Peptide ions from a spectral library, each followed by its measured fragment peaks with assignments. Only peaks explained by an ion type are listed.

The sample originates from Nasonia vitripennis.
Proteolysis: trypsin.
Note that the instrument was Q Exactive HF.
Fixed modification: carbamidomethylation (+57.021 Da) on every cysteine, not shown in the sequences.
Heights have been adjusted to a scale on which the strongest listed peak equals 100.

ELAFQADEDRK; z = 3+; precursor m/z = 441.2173
101.071 / 12 Imm-Q
102.055 / 12 a(1)
120.081 / 100 Imm-F
129.102 / 54 y(1)-H2O
130.086 / 29 y(1)-NH3
147.112 / 46 y(1)
215.138 / 11 a(2)
225.122 / 3 b(2)-H2O
303.214 / 7 y(2)
418.241 / 3 y(3)
422.199 / 10 y(7)-H2O++
422.693 / 15 y(7)-NH3++
504.741 / 10 y(8)++
540.257 / 8 y(9)++
547.285 / 3 y(4)
588.262 / 4 b(10)++
662.312 / 9 y(5)
733.345 / 12 y(6)
844.374 / 3 y(7)-NH3
861.399 / 4 y(7)
Match probability: 0.99